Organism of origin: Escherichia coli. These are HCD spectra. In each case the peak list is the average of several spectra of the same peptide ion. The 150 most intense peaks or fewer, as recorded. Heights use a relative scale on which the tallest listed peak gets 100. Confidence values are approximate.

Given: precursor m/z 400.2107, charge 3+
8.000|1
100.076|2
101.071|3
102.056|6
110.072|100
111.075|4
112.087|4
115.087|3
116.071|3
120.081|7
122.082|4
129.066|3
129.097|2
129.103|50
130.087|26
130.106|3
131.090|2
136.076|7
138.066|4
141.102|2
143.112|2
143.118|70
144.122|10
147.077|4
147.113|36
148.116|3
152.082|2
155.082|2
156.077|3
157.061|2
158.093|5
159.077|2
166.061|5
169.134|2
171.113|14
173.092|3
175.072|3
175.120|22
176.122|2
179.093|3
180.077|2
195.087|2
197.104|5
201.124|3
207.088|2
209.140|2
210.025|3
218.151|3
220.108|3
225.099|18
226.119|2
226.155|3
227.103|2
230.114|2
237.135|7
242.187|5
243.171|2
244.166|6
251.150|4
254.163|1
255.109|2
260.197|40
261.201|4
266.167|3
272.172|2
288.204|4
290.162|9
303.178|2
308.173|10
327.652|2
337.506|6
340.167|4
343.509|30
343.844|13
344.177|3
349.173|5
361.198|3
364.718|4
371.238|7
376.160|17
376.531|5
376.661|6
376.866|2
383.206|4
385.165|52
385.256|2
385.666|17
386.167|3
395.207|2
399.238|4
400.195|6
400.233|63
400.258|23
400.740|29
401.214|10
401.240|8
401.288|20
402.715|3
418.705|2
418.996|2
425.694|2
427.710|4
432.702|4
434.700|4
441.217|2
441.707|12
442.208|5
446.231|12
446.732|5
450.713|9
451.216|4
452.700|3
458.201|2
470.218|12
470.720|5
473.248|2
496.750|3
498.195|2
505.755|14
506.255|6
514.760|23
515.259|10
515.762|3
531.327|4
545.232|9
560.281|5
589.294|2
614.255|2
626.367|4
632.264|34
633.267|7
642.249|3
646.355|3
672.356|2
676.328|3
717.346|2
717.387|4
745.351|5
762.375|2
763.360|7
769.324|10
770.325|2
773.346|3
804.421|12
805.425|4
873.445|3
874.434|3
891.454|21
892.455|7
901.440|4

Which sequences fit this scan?
AVHSSADRDLK, probability 0.99

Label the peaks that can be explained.
147.113 is y1, 260.197 is y2, 531.327 is y4, 266.167 is y4(2+), 646.355 is y5, 717.387 is y6, 804.421 is y7, 402.715 is y7(2+), 891.454 is y8, 446.231 is y8(2+), 514.760 is y9(2+), 343.509 is y9(3+), 376.531 is y10(3+), 171.113 is b2, 308.173 is b3, 395.207 is b4, 470.218 is b9(2+), 129.103 is y1-18, 130.087 is y1-17, 242.187 is y2-18, 243.171 is y2-17, 873.445 is y8-18, 874.434 is y8-17, 505.755 is y9-18(2+), 290.162 is b3-18, 143.118 is a2, 147.077 is int SS-28, 157.061 is int SS-18, 159.077 is int SA, 175.072 is int SS, 197.104 is int HS-28, 207.088 is int HS-18, 209.140 is int VH-28, 225.099 is int HS, 237.135 is int VH, 458.201 is int ADRD, 110.072 is immonium H, 112.087 is immonium R-17, 111.075 is immonium H M+1, 130.106 is y1-18 M+1, 131.090 is y1-17 M+1, 144.122 is a2 M+1, 148.116 is y1 M+1, 261.201 is y2 M+1, 343.844 is y9(3+) M+1, 344.177 is y9(3+) M+2, 376.866 is y10(3+) M+1, 446.732 is y8(2+) M+1, 470.720 is b9(2+) M+1, 506.255 is y9-18(2+) M+1, 515.259 is y9(2+) M+1, 515.762 is y9(2+) M+2, 805.425 is y7 M+1, 892.455 is y8 M+1